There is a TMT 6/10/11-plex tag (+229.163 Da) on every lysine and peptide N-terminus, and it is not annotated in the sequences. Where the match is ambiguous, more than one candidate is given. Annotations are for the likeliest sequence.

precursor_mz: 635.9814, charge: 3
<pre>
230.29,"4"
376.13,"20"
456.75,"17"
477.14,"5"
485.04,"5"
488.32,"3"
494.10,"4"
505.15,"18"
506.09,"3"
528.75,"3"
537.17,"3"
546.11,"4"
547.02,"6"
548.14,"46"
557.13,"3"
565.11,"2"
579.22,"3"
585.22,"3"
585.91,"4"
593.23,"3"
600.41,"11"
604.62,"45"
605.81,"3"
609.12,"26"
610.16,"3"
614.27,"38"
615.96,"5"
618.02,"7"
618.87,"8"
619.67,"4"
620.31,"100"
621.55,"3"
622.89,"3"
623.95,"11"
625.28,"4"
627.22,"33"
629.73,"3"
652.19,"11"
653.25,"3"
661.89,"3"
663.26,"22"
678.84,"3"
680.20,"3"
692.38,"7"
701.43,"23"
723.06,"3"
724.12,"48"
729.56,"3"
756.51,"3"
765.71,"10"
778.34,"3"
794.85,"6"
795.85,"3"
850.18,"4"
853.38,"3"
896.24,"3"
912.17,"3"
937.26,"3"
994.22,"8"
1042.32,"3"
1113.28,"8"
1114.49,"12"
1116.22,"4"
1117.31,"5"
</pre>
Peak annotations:
376.13 y1 +K
505.15 y2 +E
652.19 y3 +F
456.75 y5++ +PY
528.75 y7++ +SG
850.18 b6
937.26 b7 +S
994.22 b8 +G
546.11 b9++ +P
701.43 b11++ +YF
765.71 b12++ +E
506.09 y2 M+1
653.25 y3 M+1
Suggested sequence: DMGTTDSGPYFEK (fairly high, 90%)
Calculated monoisotopic mass: 1904.9232 Da
Precursor mass error: -0.4 ppm
Matched intensity: 19%
Bonds covered: 7 of 12
Protein match: Trinucleotide repeat-containing gene 6B protein (TNRC6B, Q9UPQ9)
Protein positions: 1125-1137
Residues whose order the peaks leave open: D1-D6

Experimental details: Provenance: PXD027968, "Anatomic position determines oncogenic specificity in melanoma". Organism(s): Homo sapiens. Sample details: strain: WM3918; material: melanoma cells; genotype: CRKL overexpression; extract: anti-V5 immunoprecipitation; multiplexed groups: V5-tagged CRKL bait (6 replicates) and untagged CRKL control (5 replicates). Enzyme used for proteolysis: trypsin. The peptide ions were fragmented by CID; the mass spectrometer was Orbitrap Fusion Lumos. Expect fragment mass errors of up to 0.5 m/z.